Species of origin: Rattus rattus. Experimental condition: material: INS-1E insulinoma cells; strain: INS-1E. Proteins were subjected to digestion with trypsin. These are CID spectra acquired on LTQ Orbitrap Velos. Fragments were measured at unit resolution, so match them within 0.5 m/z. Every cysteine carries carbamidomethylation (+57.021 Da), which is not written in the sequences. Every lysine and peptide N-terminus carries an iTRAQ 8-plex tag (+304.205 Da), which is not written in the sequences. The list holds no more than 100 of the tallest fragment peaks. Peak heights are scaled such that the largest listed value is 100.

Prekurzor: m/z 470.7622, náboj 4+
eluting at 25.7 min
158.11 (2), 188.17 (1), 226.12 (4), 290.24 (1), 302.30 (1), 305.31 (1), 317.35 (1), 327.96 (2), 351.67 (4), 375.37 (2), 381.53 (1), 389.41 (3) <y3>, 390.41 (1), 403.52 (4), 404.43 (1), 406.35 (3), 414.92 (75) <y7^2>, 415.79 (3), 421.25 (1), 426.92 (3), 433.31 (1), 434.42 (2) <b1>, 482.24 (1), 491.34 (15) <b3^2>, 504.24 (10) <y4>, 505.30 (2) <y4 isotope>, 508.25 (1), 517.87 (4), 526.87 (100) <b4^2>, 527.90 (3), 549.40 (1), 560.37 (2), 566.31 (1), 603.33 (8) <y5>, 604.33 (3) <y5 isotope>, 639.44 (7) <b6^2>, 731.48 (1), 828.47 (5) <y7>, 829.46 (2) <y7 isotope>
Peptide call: EDKAPQVDVDR
Confidence: 99%
Elemental formula: C66[13C]14H134N22[15N]2O27; Calculated mass: 1879.0261 Da; Precursor mass error: -3.4 ppm; Backbone bonds with an ion: 6 of 10; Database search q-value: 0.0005; Protein: Glycine--tRNA ligase (Gars1, Q5I0G4)